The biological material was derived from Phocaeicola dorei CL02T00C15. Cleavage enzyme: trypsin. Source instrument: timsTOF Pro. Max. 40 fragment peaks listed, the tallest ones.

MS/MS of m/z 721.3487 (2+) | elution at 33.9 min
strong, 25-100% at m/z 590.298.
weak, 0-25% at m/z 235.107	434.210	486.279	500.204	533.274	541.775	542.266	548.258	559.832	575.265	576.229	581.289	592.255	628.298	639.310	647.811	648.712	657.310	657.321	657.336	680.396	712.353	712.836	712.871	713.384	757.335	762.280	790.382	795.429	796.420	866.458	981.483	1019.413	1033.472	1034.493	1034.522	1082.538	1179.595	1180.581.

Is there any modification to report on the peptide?
No modification to report.

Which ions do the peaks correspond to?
[(680.396, "y5"), (795.429, "y6"), (866.458, "y7"), (981.483, "y8"), (1082.538, "y9"), (541.775, "y9^2"), (1179.595, "y10"), (590.298, "y10^2"), (647.811, "y11^2"), (576.229, "b5"), (762.280, "b7"), (1019.413, "b9"), (581.289, "y10-18^2"), (639.310, "y11-17^2"), (235.107, "a2"), (712.353, "p-18^2"), (712.836, "p-17^2")]

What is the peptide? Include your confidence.
1) FDPTDADKEYLK, high, 99%

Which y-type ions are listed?
y5, y6, y7, y8, y9, y10 and y11.

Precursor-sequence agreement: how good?
Theory gives m/z 721.3459; the error is then +3.9 ppm.

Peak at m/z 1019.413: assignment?
Assignment for m/z 1019.413: b9, i.e. the first 9 residues (FDPTDADKE), charge 1+.

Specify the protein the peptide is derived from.
DUF4374 domain-containing protein (QNN11_04195, A0AA95HMH8), residues 244 to 255; number of other genes with the same peptide: 2.